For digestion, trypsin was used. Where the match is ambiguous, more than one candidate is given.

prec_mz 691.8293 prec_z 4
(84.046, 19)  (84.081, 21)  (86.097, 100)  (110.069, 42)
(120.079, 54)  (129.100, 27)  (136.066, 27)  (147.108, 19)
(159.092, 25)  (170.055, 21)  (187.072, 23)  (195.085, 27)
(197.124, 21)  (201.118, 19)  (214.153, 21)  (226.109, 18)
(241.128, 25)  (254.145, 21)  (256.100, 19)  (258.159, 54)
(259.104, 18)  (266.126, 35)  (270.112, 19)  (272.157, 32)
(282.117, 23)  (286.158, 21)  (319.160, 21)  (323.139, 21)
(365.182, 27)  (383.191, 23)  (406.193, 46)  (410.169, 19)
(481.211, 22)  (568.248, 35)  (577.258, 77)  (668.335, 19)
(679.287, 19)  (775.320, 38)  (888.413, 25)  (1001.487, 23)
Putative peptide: WVEGLTFIGESASGHQILM[Oxidation]DGNSGDK (about even)
Measured neutral mass: 2763.288 Da
Ion assignments: 86.097 L/I immonium, 577.258 y6, 120.079 F immonium, 258.159 a2, 406.193 y4, 110.069 H immonium, 775.320 y8-CH4SO, 266.126 int. HQ, 272.157 int. GLT, 129.100 y1-H2O, 195.085 y4-NH3^2, 159.092 W immonium, 888.413 y9-CH4SO, 187.072 int. EG, 282.117 int. SGH, 1001.487 y10-CH4SO, 286.158 b2, 84.081 K-NH3 immonium, 319.160 y3, 668.335 b6-H2O, 84.046 E-H2O immonium, 147.108 y1, 259.104 int. GNS